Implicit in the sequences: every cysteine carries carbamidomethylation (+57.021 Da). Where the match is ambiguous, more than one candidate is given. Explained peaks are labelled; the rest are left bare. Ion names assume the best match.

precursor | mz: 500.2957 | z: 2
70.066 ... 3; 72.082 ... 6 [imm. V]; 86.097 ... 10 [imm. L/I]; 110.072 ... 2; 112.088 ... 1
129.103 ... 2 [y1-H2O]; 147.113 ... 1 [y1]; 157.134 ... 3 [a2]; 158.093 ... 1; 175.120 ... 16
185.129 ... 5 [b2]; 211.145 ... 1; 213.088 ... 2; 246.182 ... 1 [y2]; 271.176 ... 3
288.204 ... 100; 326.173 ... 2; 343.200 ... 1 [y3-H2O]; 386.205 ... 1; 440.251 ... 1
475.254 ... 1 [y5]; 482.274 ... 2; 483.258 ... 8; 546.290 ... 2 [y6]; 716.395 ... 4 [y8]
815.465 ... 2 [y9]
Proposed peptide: LAVGLAGGDVK (almost certain)
Molecular formula: C44H78N12O14 | Mass error: +0.8 ppm | Share of listed intensity explained: 21% | Bond coverage: 6 of 10 | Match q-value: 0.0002 | Protein's organism: Streptomyces rimosus

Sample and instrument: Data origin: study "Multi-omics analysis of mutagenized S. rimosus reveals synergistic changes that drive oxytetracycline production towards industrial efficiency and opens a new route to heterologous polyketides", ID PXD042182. Biological source: Streptomyces rimosus subsp. rimosus. Recorded for this sample: material: cells. The peptides come from proteins digested with trypsin. Measurements were performed with Q Exactive HF as the instrument. Fragments with a clear isotope pattern were recalculated as singly charged ions.